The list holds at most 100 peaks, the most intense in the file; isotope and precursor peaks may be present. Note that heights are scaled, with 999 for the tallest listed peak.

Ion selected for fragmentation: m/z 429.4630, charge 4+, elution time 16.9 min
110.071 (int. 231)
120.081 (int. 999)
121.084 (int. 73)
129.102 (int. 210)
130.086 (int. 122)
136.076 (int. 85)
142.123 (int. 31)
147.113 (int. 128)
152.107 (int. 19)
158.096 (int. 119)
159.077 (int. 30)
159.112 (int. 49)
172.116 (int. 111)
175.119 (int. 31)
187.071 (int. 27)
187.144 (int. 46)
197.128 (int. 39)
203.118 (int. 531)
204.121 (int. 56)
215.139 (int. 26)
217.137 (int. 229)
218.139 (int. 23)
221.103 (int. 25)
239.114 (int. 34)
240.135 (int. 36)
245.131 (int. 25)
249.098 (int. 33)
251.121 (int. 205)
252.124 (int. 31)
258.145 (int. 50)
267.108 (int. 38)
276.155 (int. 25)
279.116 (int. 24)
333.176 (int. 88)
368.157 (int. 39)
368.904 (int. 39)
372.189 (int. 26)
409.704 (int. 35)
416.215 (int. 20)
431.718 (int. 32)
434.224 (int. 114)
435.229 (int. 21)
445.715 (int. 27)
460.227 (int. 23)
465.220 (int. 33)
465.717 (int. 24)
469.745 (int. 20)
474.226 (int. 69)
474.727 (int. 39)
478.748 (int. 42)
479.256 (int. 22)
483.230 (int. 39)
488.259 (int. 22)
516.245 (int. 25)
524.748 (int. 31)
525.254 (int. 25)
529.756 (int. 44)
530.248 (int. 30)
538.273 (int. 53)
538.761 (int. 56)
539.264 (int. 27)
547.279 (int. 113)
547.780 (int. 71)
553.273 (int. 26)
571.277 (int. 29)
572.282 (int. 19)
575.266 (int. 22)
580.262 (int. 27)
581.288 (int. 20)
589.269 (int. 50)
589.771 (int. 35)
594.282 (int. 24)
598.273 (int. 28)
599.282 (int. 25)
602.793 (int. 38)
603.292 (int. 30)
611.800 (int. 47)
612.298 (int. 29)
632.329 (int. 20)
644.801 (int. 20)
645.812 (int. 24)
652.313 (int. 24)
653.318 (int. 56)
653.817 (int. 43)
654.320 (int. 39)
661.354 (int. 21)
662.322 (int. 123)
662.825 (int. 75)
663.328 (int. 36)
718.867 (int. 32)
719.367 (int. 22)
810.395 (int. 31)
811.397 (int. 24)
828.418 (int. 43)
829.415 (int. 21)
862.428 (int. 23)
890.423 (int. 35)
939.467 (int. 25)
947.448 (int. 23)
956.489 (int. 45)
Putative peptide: FMLTEHQRTHTGEK
Reliability: very high, 99%
Other contenders: none close
Calculated mass: 1713.8257 Da | Explained intensity: 64% | Cleavages seen: 9 of 13 | Precursor neutral mass: 1713.823 Da | Order not shown by the fragments: F1-M2, Q7-H10
Fragment assignments: y1 at 147.113, y2 at 276.155, y3 at 333.176, y4 at 434.224, y8 at 956.489, y8^2 at 478.748, y9^2 at 547.279, y10^2 at 611.800, y11^2 at 662.322, y12^2 at 718.867, b2 at 279.116, y1-H2O at 129.102, y1-NH3 at 130.086, y2-H2O at 258.145, y4-H2O at 416.215, y5-H2O at 553.273, y8-NH3 at 939.467, y8-H2O^2 at 469.745, y9-H2O^2 at 538.273, y9-NH3^2 at 538.761, y10-H2O^2 at 602.793, y11-H2O^2 at 653.318, a2 at 251.121, precursor^3 at 572.282, internal-TG at 159.077, internal-GE at 187.071, internal-LT-CO at 187.144, internal-LT-H2O at 197.128, internal-LT at 215.139, internal-ML-CO at 217.137, internal-TH-H2O at 221.103, internal-TH at 239.114, internal-ML at 245.131, internal-EH-H2O at 249.098, internal-EH at 267.108, internal-TEH at 368.157, imm(H) at 110.071, imm(F) at 120.081, imm(F) isotope at 121.084, internal-ML-CO isotope at 218.139, a2 isotope at 252.124, y4 isotope at 435.229, y9-NH3^2 isotope at 539.264, y9^2 isotope at 547.780, y10-H2O^2 isotope at 603.292, y10^2 isotope at 612.298, y11-H2O^2 isotope at 653.817, y11-H2O^2 2nd isotope at 654.320, y11^2 isotope at 662.825, y11^2 2nd isotope at 663.328, y12^2 isotope at 719.367

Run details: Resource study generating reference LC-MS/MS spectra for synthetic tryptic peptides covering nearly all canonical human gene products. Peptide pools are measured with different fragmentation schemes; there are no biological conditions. Sample conditions: run type: standard. Dissociation method: HCD. Origin: chemical peptide synthesis.